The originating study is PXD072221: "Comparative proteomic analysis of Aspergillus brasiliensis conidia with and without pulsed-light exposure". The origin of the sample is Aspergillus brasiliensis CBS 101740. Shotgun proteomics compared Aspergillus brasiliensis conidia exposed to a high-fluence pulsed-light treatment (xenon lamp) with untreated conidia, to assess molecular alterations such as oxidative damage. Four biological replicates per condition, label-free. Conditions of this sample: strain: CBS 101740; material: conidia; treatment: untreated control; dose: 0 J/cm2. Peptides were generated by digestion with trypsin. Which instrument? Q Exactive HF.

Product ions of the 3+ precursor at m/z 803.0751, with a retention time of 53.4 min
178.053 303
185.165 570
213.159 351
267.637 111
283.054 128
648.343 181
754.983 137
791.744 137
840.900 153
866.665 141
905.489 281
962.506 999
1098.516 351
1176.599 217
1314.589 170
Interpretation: VIEQFRDNQDSIGGTVTC(cam)VIR
Estimated confidence: low
Fragment ions:
962.506,y9
185.165,a2
213.159,b2
905.489,y8
648.343,y5
1314.589,b11-H2O